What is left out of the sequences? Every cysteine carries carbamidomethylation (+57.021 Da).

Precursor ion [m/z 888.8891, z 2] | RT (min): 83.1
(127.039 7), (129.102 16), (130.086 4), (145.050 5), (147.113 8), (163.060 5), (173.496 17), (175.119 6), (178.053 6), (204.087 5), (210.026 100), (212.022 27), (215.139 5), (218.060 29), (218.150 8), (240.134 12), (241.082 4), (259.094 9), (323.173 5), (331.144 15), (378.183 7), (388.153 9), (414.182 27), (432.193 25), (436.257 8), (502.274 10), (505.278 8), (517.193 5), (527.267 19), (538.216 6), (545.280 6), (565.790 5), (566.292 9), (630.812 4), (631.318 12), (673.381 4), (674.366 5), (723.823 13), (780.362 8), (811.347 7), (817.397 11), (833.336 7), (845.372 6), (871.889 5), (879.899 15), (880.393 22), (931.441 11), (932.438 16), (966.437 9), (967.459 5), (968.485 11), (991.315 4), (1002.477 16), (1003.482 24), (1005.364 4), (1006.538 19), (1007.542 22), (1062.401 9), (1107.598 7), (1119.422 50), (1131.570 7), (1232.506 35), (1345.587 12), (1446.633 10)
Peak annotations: {"1119.422": "y11", "1232.506": "y12", "218.060": "b2", "414.182": "b4-H2O", "432.193": "b4", "527.267": "b5-H2O", "129.102": "y1-H2O", "331.144": "b3", "723.823": "y14²⁺", "1345.587": "y13", "1446.633": "y14", "966.437": "b10", "1062.401": "y10", "147.113": "y1", "780.362": "y15²⁺", "218.150": "y2", "378.183": "y3", "811.347": "y7", "545.280": "b5", "538.216": "y4", "130.086": "y1-NH3"}
Top hit: GCITIIGGGDTATCCAK plus a sodium ion in place of a proton (+21.982 Da), site not determined
Match confidence: 90%
Protein's organism: Mus musculus

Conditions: Organism(s): Mus musculus. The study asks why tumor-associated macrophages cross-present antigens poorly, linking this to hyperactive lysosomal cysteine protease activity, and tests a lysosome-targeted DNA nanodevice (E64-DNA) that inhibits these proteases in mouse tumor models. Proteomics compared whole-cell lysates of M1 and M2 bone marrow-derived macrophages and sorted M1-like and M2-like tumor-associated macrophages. The protease here was trypsin. Measured on Orbitrap Fusion Lumos (HCD).